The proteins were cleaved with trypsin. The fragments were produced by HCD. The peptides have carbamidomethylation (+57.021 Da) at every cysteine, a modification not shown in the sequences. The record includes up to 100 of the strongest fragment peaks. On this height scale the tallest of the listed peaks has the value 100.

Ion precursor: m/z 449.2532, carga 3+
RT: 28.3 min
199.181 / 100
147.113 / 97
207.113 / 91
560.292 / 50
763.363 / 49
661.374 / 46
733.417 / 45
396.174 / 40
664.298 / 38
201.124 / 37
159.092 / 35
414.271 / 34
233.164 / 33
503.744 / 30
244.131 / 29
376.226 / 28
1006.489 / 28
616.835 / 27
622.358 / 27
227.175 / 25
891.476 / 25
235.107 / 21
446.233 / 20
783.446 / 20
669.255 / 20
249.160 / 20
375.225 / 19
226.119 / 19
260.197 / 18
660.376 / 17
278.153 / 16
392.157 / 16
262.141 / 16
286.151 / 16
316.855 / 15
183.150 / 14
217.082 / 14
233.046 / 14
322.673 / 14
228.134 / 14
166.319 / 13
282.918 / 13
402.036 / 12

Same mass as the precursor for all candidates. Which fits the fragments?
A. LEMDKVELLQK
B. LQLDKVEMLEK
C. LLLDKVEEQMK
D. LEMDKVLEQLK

C

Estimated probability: 0.99
Fragment annotation: y1 +K at 147.113 | y2 +M at 278.153 | y5 +EEQ at 664.298 | y6 +V at 763.363 | y7 +K at 891.476 | y7^2 at 446.233 | y8 +D at 1006.489 | y8^2 at 503.744 | y9^2 +L at 560.292 | y10^2 +L at 616.835 | b2 +LL at 227.175 | a2 at 199.181